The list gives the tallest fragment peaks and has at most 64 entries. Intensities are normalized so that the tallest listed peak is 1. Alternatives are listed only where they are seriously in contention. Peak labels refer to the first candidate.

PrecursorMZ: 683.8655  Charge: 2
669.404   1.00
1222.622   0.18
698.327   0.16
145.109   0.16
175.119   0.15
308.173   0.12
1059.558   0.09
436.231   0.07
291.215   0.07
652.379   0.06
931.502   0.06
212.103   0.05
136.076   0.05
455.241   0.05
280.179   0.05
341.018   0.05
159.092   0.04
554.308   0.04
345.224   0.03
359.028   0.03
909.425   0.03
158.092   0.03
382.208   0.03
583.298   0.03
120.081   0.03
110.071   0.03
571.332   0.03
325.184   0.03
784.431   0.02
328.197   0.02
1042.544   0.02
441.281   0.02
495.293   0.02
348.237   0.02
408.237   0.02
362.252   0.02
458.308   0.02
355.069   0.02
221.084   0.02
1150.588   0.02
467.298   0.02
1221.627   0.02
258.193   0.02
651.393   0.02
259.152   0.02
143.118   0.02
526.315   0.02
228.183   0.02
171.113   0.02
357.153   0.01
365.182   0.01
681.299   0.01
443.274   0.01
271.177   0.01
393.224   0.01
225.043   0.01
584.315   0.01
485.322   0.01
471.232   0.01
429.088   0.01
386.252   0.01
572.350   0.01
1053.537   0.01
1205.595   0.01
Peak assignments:
  175.119 y1 +R
  345.224 y3 +GI
  458.308 y4 +L
  572.350 y5 +N
  669.404 y6 +P
  784.431 y7 +D
  931.502 y8 +F
  1059.558 y9 +Q
  308.173 b1 +(+144.10)-Y
  436.231 b2 +Q
  583.298 b3 +F
  698.327 b4 +D
  909.425 b6 +PN
  158.092 y1-17
  271.177 y2-17
  328.197 y3-17
  441.281 y4-17
  652.379 y6-17
  681.299 b4-17
  280.179 a1
  408.237 a2
  143.118 LG-28 internal
  171.113 LG internal
  212.103 PN internal
  382.208 PNLG internal
  495.293 PNLGI internal
  120.081 imm. F
  136.076 imm. Y
  145.109 cleaved tag
ID: (+144.10)-YQFDPNLGIR
P(correct): 99%
Runners-up: nothing close
Calculated monoisotopic mass: 1365.7163 Da
Error: +0.1 ppm
Explained intensity: 72%
Source protein: Proteasome adapter and scaffold protein ECM29 (Ecpas, Q6PDI5)
Position in protein: 1125-1134
Species: Mus musculus
Measured neutral mass: 1365.716 Da

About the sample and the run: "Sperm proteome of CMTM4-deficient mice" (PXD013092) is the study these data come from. Sample source (organism): Mus musculus. Sample details: material: sperm; itraq mix: Cmtm4 knockout and wild type. Protease for the digest: trypsin. Instrument | Q Exactive.